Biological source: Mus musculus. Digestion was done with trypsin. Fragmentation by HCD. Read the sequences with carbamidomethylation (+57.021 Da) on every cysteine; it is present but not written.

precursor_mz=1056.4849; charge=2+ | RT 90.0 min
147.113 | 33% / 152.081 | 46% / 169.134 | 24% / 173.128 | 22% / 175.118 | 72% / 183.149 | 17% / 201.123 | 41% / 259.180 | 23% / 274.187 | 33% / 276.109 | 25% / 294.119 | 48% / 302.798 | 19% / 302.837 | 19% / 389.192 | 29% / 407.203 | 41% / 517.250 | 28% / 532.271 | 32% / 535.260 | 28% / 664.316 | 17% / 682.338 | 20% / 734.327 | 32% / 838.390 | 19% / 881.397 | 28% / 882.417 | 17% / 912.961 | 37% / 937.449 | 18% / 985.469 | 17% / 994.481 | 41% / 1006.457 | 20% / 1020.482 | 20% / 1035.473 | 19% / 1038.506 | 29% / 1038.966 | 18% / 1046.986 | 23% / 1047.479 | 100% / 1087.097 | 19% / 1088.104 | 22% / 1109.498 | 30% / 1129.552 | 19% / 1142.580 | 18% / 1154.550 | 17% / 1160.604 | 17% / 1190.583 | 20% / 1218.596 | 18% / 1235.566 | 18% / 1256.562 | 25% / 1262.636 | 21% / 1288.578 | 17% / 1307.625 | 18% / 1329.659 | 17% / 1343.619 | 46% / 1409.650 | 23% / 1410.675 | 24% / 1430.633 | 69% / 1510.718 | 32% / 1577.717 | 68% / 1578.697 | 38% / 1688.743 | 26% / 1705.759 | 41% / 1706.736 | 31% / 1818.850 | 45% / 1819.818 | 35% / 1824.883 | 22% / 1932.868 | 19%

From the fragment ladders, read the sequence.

For precursor m/z 1056.4849 and charge 2+: neutral mass 2110.955 Da.

We read the y series from the C-terminus, starting from water plus a proton (19.018):
y1 175.118: +156.100 = R
y2 274.187: +99.069 = V
y4 532.271: +258.084 = perhaps E + E
y6 734.327: +202.056 = a gap that could be D + S
y7 881.397: +147.070 = F
y8 994.481: +113.084 = L/I
y9 1109.498: +115.017 = D
y10 1256.562: +147.064 = F
y12 1430.633: +174.071 = perhaps S + S
y13 1577.717: +147.084 = F
y14 1705.759: +128.042 = Q
y15 1818.850: +113.091 = L/I
From the end of the y ladder to the whole peptide (MH+): 293.11 = a gap that this step does not resolve

Reading from the N-terminal end, the b series starts at a proton (1.007):
b ion 294.119: +293.112 = a gap that this step does not resolve
b ion 407.203: +113.084 = L/I
b ion 535.260: +128.057 = Q
b ion 682.338: +147.078 = F

So far the sequence reads <gap 293.112>LQF<gap 174.071>FDLF<gap 202.056><gap 258.084>VR, with masses in place of the unread parts. Read L as L or I.

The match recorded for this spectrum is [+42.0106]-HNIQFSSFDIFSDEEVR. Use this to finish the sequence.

[+42.0106]-HN accounts for the 293.112 gap (calc. 293.112).
SS accounts for the 174.071 gap (calc. 174.064).
SD accounts for the 202.056 gap (calc. 202.059).
EE accounts for the 258.084 gap (calc. 258.085).
The peptide's calculated mass is 2110.960 Da.

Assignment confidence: 90%
Interpreted peaks:
| m/z | ion |
|---|---|
| 1047.479 | prec-H2O(2+) |
| 175.118 | y1 |
| 1430.633 | y12 |
| 1577.717 | y13 |
| 294.119 | b2 |
| 1343.619 | y11 |
| 152.081 | a1 |
| 1818.850 | y15 |
| 407.203 | b3 |
| 1705.759 | y14 |
| 994.481 | y8 |
| 274.187 | y2 |
| 532.271 | y4 |
| 734.327 | y6 |
| 1109.498 | y9 |
| 389.192 | b3-H2O |
| 535.260 | b4 |
| 881.397 | y7 |
| 517.250 | b4-H2O |
| 1688.743 | y14-NH3 |
| 1256.562 | y10 |
| 276.109 | b2-H2O |
| 682.338 | b5 |
| 1932.868 | y16 |
| 838.390 | b7-H2O |
| 664.316 | b5-H2O |